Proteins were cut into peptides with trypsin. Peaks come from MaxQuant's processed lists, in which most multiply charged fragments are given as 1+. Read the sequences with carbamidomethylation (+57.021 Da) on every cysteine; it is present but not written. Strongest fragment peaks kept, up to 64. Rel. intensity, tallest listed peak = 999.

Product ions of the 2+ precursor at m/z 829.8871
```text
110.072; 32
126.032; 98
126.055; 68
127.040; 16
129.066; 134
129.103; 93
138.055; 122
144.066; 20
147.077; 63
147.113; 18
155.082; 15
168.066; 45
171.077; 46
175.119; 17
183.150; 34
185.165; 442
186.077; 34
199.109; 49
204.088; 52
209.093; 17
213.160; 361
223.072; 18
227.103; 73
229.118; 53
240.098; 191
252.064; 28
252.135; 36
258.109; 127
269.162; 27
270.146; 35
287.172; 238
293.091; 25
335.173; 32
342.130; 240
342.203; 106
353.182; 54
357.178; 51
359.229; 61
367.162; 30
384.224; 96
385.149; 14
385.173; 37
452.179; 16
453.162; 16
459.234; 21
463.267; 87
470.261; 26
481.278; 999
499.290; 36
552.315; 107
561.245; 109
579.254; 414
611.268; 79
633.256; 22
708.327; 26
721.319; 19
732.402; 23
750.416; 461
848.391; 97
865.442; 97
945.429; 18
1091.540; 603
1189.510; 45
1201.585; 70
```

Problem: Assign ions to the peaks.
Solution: {"y1": 147.113, "y3": 385.149, "y5": 579.254, "y8": 848.391, "y11": 1189.510, "b2": 213.160, "b3": 342.203, "b4": 470.261, "y1-18": 129.103, "y3-98": 287.172, "y4-98": 384.224, "y5-98": 481.278, "y5-18": 561.245, "y6-98": 552.315, "y8-98": 750.416, "y9-98": 865.442, "y11-98": 1091.540, "a2": 185.165, "int PT": 199.109, "int PE-18": 209.093, "int PE": 227.103, "int VE": 229.118, "int EQ-18": 240.098, "int PTA-18": 252.135, "int EQ": 258.109, "int PTA": 270.146, "int PED": 342.130, "int VEQ": 357.178, "int DPTA": 385.173, "int PEDPTA": 611.268}

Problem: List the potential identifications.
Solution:
  LVEQPEDPTAPPS[Phospho]AK [0.99]